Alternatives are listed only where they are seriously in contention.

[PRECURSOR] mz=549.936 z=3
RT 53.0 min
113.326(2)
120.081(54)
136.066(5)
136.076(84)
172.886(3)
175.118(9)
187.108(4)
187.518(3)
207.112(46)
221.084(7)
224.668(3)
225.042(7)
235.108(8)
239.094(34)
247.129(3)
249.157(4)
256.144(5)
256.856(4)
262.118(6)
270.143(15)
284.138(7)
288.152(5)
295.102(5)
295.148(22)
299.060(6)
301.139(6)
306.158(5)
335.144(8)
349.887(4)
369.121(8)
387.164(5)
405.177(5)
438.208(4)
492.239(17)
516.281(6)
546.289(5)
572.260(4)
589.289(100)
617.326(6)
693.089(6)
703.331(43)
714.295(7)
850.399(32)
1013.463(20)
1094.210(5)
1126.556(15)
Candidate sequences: {"AYTSVLYFNPWMR": "firm, 99%"}
Source protein: MORC family CW-type zinc finger protein 1 (MORC1, Q86VD1); Order not shown by the fragments: A1-Y2, T3-V5
Fragment assignments:
- 589.29: y4
- 136.08: imm(Y)
- 120.08: imm(F)
- 207.11: a2
- 703.33: y5
- 850.40: y6
- 295.15: y4++
- 1013.46: y7
- 492.24: y3
- 1126.56: y8
- 270.14: internal-TSV-H2O
- 175.12: y1
- 235.11: b2
- 284.14: internal-PW
- 617.33: b6-H2O
- 262.12: internal-FN
- 256.14: internal-PW-CO
- 306.16: y2
- 405.18: b4-H2O
- 288.15: internal-TSV
- 572.26: y4-NH3
- 187.11: internal-SV

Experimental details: The sample comes from Homo sapiens. Digestion was done with trypsin. Fragmentation mode: HCD.